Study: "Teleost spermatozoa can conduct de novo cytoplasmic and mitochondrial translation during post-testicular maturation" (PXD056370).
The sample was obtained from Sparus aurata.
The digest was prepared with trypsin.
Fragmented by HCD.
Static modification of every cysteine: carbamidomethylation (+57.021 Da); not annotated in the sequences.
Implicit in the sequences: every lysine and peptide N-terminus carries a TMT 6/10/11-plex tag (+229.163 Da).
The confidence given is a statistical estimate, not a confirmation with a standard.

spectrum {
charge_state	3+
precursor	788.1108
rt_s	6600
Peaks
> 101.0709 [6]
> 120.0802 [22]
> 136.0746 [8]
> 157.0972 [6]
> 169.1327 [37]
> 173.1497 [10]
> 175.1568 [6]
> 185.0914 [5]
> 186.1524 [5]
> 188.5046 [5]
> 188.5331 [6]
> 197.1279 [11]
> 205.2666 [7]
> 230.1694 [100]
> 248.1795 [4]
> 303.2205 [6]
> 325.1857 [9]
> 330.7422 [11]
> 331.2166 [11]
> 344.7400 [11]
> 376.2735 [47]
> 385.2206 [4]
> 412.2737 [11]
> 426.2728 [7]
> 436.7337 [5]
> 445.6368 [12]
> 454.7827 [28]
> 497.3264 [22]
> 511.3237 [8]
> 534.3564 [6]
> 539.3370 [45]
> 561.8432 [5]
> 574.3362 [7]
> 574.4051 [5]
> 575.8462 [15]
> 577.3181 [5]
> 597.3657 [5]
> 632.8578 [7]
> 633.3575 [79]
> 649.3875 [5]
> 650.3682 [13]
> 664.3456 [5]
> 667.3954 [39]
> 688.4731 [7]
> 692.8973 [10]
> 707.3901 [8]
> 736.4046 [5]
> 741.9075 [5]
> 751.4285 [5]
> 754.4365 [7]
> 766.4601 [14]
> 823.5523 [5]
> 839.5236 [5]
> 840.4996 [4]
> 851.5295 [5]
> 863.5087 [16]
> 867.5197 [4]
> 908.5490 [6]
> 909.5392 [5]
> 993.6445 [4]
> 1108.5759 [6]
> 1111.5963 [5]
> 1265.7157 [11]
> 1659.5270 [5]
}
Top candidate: TKYGIEDFSPVQYK
How sure: high
Precursor mass error: -3.5 ppm
Bonds covered: 12 of 13
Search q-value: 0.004
Species: Sparus aurata
Observed mass: 2361.311 Da
Stretches of unproven order: F8-S9
Ion assignments: 230.1694 [whole tag], 633.3575 [b7++], 376.2735 [y1], 539.3370 [y2], 667.3954 [y3], 169.1327 [int. PV-CO], 454.7827 [b4++], 120.0802 [imm. F], 863.5087 [y5], 575.8462 [b6++], 766.4601 [y4], 650.3682 [y3-NH3], 331.2166 [b1], 197.1279 [int. PV], 1265.7157 [b7], 344.7400 [b2++], 325.1857 [int. PVQ], 136.0746 [imm. Y], 511.3237 [b5++], 688.4731 [b2], 426.2728 [b3++], 157.0972 [int. SP-CO], 101.0709 [imm. Q], 908.5490 [b4], 303.2205 [a1], 851.5295 [b3], 185.0914 [int. SP], 649.3875 [y3-H2O], 909.5392 [b4 13C]